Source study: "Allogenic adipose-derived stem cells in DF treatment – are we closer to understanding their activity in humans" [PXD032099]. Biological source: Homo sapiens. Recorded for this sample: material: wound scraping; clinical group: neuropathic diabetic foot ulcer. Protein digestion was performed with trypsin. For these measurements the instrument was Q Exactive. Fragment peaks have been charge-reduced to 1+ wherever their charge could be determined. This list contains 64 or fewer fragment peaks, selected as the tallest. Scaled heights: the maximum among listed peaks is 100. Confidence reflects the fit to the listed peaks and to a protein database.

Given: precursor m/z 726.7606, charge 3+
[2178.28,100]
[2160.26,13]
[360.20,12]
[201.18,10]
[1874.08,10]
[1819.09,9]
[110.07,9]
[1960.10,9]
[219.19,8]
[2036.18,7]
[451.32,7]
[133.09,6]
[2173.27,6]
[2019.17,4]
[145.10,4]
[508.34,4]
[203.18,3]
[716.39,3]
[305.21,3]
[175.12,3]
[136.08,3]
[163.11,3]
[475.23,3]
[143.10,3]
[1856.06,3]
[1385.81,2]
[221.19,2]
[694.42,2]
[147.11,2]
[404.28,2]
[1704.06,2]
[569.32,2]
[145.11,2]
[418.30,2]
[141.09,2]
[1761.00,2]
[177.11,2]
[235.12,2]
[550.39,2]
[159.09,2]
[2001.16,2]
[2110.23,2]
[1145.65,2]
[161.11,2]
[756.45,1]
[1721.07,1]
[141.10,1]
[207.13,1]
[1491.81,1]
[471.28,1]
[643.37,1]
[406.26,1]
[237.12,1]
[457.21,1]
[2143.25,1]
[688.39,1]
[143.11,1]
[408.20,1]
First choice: (+304.21)-LAARLEALK(+304.21)EN(+0.98)GGAR (weak, 40%)
Labelled peaks:
[2178.28,100] <parent>
[2160.26,13] <unknown>
[360.20,12] <y4>
[201.18,10] <unknown>
[1874.08,10] <unknown>
[1819.09,9] <b11>
[110.07,9] <unknown>
[1960.10,9] <unknown>
[219.19,8] <unknown>
[2036.18,7] <unknown>
[451.32,7] <unknown>
[133.09,6] <unknown>
[2173.27,6] <unknown>
[2019.17,4] <unknown>
[145.10,4] <unknown>
[508.34,4] <unknown>
[203.18,3] <unknown>
[716.39,3] <unknown>
[305.21,3] <tag ion>
[175.12,3] <y1>
[136.08,3] <unknown>
[163.11,3] <unknown>
[475.23,3] <y5>
[143.10,3] <unknown>
[1856.06,3] <unknown>
[1385.81,2] <unknown>
[221.19,2] <unknown>
[694.42,2] <unknown>
[147.11,2] <unknown>
[404.28,2] <unknown>
[1704.06,2] <b10>
[569.32,2] <unknown>
[145.11,2] <unknown>
[418.30,2] <b1>
[141.09,2] <unknown>
[1761.00,2] <y14>
[177.11,2] <unknown>
[235.12,2] <unknown>
[550.39,2] <unknown>
[159.09,2] <unknown>
[2001.16,2] <unknown>
[2110.23,2] <unknown>
[1145.65,2] <unknown>
[161.11,2] <unknown>
[756.45,1] <unknown>
[1721.07,1] <unknown>
[141.10,1] <unknown>
[207.13,1] <unknown>
[1491.81,1] <unknown>
[471.28,1] <unknown>
[643.37,1] <unknown>
[406.26,1] <unknown>
[237.12,1] <unknown>
[457.21,1] <unknown>
[2143.25,1] <unknown>
[688.39,1] <unknown>
[143.11,1] <unknown>
[408.20,1] <unknown>